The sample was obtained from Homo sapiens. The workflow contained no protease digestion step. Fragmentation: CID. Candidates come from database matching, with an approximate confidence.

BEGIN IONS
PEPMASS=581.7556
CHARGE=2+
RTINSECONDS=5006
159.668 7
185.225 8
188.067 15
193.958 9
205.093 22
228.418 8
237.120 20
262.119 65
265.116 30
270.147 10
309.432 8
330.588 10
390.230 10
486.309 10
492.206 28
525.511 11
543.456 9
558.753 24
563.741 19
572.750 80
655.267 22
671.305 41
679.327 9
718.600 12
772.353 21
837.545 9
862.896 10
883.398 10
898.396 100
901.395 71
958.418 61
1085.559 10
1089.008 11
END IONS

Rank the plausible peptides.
{"YTKDYTEGW": 0.99}

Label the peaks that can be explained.
262.119,y2
265.116,b2
492.206,y4
572.750,p-H2O²⁺
671.305,b5
772.353,b6
898.396,y7
901.395,b7
958.418,b8

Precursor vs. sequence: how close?
m/z calculated: 581.7562. Resulting error: -1.0 ppm.

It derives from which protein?
Activator of basal transcription 1 (ABT1, Q9ULW3), residues 101 to 109.

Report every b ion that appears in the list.
b2, b5, b6, b7 and b8.

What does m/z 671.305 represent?
The peak at m/z 671.305 comes from b5, that is, the first 5 residues (YTKDY), charge 1+.